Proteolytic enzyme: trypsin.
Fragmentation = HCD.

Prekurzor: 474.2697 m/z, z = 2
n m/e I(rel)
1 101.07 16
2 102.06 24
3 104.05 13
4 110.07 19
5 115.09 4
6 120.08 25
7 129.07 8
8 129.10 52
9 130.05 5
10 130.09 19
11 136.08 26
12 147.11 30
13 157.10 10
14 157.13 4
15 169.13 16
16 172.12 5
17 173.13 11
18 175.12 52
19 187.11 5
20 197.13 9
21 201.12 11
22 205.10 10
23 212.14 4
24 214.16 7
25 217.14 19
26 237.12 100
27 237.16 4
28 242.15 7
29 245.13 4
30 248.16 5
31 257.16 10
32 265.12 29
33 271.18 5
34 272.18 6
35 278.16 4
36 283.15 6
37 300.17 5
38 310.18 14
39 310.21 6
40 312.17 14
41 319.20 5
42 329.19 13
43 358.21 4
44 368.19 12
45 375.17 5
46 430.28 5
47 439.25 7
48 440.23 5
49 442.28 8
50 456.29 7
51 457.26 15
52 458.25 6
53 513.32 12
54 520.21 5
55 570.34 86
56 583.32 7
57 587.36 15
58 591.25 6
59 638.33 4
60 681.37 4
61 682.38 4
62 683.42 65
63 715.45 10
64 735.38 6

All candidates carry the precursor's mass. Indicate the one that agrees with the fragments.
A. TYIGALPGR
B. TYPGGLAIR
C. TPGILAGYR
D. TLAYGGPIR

The peptide is TYIGALPGR (A).

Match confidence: high, 99%
Peak identities: a2 = 237.12, y6 = 570.34, y7 = 683.42, y1 = 175.12, b2 = 265.12, Y immonium = 136.08, internal GA-CO = 101.07, y3-NH3 = 312.17, y3 = 329.19, y5 = 513.32, y5²⁺ = 257.16, internal GA = 129.07, y4 = 442.28, internal IGA = 242.15